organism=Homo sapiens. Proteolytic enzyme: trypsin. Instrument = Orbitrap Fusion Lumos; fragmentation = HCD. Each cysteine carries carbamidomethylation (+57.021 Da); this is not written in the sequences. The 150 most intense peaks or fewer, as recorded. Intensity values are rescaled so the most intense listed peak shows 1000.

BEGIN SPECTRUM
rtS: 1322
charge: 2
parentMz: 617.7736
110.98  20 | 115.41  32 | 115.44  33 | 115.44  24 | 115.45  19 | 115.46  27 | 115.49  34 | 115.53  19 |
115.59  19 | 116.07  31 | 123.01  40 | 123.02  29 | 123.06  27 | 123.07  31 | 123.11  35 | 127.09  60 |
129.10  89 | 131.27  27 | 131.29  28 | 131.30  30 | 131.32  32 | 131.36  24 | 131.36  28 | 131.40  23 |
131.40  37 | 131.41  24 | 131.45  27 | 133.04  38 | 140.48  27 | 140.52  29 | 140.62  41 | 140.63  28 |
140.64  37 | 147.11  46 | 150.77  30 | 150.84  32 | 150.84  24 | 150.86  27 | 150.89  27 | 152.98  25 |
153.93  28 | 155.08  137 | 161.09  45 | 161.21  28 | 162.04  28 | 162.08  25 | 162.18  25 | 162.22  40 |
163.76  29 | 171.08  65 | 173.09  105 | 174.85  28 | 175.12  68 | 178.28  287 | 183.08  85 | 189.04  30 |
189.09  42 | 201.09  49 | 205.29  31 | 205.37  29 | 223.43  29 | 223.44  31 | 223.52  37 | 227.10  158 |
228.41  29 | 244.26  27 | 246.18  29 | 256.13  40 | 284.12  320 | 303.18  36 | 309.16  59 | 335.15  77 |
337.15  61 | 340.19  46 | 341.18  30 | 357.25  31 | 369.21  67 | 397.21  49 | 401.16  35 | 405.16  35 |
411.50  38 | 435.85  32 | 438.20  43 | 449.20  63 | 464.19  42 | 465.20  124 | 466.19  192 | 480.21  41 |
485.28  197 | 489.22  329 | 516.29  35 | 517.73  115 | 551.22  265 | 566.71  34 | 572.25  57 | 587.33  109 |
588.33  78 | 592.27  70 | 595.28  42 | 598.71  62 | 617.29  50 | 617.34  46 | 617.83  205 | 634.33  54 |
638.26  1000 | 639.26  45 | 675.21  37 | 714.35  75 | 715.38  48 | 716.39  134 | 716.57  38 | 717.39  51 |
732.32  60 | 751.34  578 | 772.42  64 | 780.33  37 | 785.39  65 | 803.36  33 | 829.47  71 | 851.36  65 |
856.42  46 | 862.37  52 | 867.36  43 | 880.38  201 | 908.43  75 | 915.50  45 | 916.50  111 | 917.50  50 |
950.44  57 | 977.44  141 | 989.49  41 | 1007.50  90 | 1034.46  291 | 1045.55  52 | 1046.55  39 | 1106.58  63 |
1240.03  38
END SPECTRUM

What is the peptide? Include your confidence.
EAGPELSSECR
Confidence: 0.99

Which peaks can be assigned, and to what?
[(638.26, "y5"), (751.34, "y6"), (489.22, "y8++"), (284.12, "internal GPE"), (1034.46, "y9"), (551.22, "y4"), (880.38, "y7"), (466.19, "b5-H2O"), (227.10, "internal PE"), (977.44, "y8"), (155.08, "internal GP"), (517.73, "y9++"), (173.09, "a2"), (183.08, "b2-H2O"), (335.15, "y2"), (175.12, "y1"), (337.15, "b4-H2O"), (127.09, "internal GP-CO"), (862.37, "y7-H2O"), (201.09, "b2"), (397.21, "internal GPEL"), (340.19, "internal PEL"), (639.26, "y5 M+1"), (464.19, "y3"), (480.21, "y8-H2O++"), (133.04, "imm C(cam)")]

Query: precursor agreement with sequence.
Calculated m/z: 617.7721; error: +2.5 ppm.

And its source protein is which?
Rho guanine nucleotide exchange factor 40 (ARHGEF40, Q8TER5), residues 1224 to 1234.

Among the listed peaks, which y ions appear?
y1, y2, y3, y4, y5, y6, y7, y8 and y9.

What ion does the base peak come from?
The peak at m/z 638.26 belongs to y5, i.e. the last 5 residues (SSECR), charge 1+.